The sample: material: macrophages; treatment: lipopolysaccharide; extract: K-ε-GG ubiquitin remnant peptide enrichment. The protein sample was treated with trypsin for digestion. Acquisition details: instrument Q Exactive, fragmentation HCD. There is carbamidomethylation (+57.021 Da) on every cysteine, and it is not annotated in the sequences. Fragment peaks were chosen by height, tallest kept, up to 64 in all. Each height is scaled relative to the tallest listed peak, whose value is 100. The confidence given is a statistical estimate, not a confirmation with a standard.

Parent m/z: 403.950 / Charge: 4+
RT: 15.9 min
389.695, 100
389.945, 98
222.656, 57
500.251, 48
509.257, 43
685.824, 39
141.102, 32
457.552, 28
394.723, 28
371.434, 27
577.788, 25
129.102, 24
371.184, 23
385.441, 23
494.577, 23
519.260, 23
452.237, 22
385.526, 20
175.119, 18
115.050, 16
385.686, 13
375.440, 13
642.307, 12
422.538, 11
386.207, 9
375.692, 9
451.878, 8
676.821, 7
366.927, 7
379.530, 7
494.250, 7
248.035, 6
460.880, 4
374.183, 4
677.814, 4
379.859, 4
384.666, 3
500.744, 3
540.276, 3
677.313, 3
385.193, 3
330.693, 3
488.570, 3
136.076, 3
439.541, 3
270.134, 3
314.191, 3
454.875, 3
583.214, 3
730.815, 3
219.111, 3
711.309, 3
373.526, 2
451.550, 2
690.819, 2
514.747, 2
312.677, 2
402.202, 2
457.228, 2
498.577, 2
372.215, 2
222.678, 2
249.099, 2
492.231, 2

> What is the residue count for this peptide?
A total of 12 residues.

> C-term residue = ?
R, that is, arginine.

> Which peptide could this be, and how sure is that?
K(gg)SEHNDQSEIRR
Conf.: high, 99%

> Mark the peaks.
175.12 = y1 | 222.66 = y3 2+ | 330.69 = y5 2+ | 394.72 = y6 2+ | 452.24 = y7 2+ | 509.26 = y8 2+ | 577.79 = y9 2+ | 385.53 = y9 3+ | 642.31 = y10 2+ | 685.82 = y11 2+ | 457.55 = y11 3+ | 314.19 = y2-NH3 | 386.21 = y6-NH3 2+ | 500.25 = y8-H2O 2+ | 500.74 = y8-NH3 2+ | 676.82 = y11-H2O 2+ | 677.31 = y11-NH3 2+ | 677.81 = y11-NH3 2+ M+1

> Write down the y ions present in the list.
y1, y3, y5, y6, y7, y8, y9, y10 and y11.